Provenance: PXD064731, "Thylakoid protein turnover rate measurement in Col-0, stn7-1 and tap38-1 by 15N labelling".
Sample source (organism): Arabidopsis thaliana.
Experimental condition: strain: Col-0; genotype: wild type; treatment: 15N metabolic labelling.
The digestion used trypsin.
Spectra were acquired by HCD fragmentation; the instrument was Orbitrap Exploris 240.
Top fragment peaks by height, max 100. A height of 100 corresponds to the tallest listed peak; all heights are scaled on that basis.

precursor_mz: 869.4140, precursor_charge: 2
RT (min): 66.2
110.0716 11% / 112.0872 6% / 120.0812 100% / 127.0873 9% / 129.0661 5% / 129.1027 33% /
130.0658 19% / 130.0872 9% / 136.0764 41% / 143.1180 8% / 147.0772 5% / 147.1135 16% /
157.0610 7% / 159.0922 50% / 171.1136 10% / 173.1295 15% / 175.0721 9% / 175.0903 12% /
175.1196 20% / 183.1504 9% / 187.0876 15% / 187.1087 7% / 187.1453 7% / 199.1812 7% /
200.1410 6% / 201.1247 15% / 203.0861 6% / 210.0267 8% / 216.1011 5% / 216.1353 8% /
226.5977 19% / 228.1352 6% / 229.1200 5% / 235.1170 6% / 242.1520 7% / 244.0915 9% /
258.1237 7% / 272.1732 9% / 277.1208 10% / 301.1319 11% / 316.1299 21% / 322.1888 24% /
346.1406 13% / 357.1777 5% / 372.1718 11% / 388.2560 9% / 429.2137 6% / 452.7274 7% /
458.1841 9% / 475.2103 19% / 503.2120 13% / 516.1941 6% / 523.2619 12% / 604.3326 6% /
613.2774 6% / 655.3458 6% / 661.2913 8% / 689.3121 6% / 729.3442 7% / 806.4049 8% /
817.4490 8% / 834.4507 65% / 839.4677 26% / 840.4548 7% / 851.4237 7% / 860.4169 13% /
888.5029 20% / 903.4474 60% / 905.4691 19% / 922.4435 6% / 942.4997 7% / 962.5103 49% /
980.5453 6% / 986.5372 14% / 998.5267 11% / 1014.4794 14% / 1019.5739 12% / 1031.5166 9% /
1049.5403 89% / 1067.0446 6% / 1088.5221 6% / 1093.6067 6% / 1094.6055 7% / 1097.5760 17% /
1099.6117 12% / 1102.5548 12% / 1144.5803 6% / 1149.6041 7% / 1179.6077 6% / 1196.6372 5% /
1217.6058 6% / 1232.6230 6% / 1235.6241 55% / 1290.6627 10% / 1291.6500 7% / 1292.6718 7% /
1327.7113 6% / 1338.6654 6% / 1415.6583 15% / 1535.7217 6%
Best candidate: AMGGWWSGAPTLSFNR 99%
Modified residues: none | Formula: C79H112N22O21S | Explained intensity: 36% | Bonds covered: 7 of 15 | Termini: one end was not made by the enzyme | Order not fixed by the main ion series: A1-M2, G3-W5, G8-A9, P10-L12, S13-N15
Peak identities:
112.0872 imm(R-NH3)
120.0812 imm(F)
159.0922 imm(W)
175.0903 a2
175.1196 y1
203.0861 b2
216.1011 internal SGA
301.1319 internal GGW
503.2120 b5
523.2619 y4
834.4507 y7
860.4169 p-H2O++
962.5103 y9
1049.5403 y10
1217.6058 y11-H2O
1235.6241 y11